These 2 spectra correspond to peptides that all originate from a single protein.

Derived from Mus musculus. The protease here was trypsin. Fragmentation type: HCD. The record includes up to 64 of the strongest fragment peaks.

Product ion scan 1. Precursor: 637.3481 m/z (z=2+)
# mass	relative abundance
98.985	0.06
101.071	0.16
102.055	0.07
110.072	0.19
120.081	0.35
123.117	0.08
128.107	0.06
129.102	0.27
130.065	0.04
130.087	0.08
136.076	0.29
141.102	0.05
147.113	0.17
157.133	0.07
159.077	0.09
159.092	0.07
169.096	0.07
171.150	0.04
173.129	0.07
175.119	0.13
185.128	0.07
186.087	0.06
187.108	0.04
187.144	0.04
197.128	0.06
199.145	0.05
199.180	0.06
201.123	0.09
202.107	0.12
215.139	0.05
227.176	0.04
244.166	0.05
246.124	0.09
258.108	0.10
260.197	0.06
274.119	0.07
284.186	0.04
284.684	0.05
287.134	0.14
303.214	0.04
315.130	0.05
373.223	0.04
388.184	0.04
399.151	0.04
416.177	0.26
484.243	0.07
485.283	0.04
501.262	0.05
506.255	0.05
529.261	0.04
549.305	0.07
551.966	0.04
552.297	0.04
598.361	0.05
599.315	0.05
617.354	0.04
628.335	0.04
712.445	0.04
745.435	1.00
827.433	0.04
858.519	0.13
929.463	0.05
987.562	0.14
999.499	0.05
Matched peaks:
y6: 745.435
y6 2+: 373.223
y7 +I: 858.519
y8 +E: 987.562
b2 +TG: 159.077
b3 +Q: 287.134
b4 +E: 416.177
b5 +I: 529.261
y8-H2O 2+: 485.283
b4-NH3: 399.151
a4: 388.184
int GQE: 315.130
imm Q: 101.071
imm E: 102.055
imm F: 120.081
Best candidate: TGQEIPVNLRF, very high

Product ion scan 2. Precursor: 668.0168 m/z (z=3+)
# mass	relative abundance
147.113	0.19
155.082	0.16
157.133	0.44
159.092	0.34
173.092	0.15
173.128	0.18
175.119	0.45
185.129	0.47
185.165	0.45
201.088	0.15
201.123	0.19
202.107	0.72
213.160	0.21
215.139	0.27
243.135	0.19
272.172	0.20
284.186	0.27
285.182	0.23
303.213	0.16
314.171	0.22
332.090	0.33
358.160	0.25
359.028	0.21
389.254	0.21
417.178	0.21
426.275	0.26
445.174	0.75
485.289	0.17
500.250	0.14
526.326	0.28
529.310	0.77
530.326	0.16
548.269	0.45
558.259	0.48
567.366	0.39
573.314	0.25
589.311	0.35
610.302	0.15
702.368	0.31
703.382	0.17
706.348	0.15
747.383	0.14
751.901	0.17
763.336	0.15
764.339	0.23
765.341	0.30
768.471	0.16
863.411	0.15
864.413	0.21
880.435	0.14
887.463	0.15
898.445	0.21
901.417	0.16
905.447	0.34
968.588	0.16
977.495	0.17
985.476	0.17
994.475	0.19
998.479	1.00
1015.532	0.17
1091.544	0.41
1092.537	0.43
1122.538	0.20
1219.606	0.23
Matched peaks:
y1 +R: 175.119
y2 +K: 303.213
y4 +PE: 529.310
y5 +W[+31.9898]: 747.383
y7 +SA: 905.447
y9 +SV: 1091.544
y10 +Q: 1219.606
y10 2+: 610.302
y12 2+ +AI: 702.368
y13 2+ +V: 751.901
b2 +LA: 185.129
b3 +E: 314.171
b4 +W: 500.250
a2: 157.133
int W[+31.9898]PE: 445.174
imm W: 159.092
Best candidate: LAEWVAIQSVSAW[+31.9898]PEKR, high

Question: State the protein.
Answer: Cytosolic non-specific dipeptidase (Cndp2, Q9D1A2).

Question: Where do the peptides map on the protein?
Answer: LAEWVAIQSVSAWPEKR (22-38), TGQEIPVNLRF (150-160).

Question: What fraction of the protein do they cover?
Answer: Of the 475 residues in the protein, the peptides cover 28, or 6%.